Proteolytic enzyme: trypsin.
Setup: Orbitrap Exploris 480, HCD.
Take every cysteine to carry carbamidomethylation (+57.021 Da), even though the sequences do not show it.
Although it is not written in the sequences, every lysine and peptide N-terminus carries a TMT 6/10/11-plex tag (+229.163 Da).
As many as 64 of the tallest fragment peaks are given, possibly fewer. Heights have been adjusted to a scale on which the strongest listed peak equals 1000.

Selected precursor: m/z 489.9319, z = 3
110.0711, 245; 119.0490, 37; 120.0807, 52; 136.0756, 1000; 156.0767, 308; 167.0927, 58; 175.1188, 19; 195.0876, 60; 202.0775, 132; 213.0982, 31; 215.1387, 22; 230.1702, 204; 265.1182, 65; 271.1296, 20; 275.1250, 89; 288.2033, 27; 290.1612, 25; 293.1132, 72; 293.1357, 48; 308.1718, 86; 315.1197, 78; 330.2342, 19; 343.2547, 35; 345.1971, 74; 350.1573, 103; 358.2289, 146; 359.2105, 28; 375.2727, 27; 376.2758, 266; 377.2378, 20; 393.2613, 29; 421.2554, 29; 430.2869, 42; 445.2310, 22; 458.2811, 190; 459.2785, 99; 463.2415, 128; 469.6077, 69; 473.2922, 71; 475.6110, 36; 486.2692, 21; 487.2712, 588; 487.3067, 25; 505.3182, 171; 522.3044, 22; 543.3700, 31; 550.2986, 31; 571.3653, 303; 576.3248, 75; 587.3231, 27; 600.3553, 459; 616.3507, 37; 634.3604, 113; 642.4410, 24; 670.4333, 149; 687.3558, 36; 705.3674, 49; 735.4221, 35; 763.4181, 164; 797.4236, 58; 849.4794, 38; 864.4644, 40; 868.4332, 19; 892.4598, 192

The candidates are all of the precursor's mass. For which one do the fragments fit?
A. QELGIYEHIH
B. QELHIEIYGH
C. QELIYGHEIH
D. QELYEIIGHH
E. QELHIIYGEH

D
b and y ions matched to peaks: 5 for A, 6 for B, 5 for C, 12 for D and 5 for E.

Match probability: 99%
Peaks accounted for:
110.0711 → imm(H)
136.0756 → imm(Y)
156.0767 → y1+
167.0927 → int. GH-CO
195.0876 → int. GH
230.1702 → whole tag
265.1182 → int. YE-CO
275.1250 → y2-H2O+
293.1132 → int. YE
293.1357 → y2+
308.1718 → int. IGH
330.2342 → a1+
350.1573 → y3+
358.2289 → b1+
421.2554 → int. IIGH
445.2310 → y4-H2O+
459.2785 → a2+
463.2415 → y4+
487.2712 → b2+
576.3248 → y5+
600.3553 → b3+
687.3558 → y6-H2O+
705.3674 → y6+
735.4221 → a4+
763.4181 → b4+
864.4644 → a5+
868.4332 → y7+
892.4598 → b5+